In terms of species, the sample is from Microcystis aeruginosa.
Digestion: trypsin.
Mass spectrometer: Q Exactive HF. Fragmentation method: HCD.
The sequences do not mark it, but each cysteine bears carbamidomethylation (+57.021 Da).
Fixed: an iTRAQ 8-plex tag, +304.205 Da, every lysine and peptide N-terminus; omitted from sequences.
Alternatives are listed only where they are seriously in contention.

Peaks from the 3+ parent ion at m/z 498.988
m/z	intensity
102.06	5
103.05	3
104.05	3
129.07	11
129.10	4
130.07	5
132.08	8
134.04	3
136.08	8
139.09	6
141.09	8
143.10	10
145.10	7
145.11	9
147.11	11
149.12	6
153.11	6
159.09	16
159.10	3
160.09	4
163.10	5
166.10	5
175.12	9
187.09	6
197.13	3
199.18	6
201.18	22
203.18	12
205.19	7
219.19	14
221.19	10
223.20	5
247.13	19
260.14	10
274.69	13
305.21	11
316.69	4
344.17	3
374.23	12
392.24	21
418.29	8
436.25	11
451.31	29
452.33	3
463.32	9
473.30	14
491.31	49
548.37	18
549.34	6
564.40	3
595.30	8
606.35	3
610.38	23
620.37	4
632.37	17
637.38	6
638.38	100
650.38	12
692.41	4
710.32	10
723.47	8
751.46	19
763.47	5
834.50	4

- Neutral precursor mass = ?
  Neutral mass: 1493.942 Da; formula: (m/z − 1.00728) × 3.

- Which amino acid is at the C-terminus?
  Lysine, i.e. K.

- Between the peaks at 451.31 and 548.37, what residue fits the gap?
  Subtraction gives 97.06, which matches the residue mass of proline (P) (97.05).

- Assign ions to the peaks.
  y1 (451.31), y2 (548.37), y2²⁺ (274.69), b1 (436.25), b2 (549.34), b3 (650.38), b4 (763.47), b5 (834.50), b3-H2O (632.37), imm M (104.05), cleaved tag (305.21)

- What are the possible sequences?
  MLTIALPK
P(correct): 0.99

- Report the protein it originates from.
  ATP phosphoribosyltransferase (hisG, B0JK88), residues 1 to 8.

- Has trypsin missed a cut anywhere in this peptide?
  None were missed.

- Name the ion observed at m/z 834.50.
  Peak at m/z 834.50, assigned b5: the first 5 residues (MLTIA), charge 1+.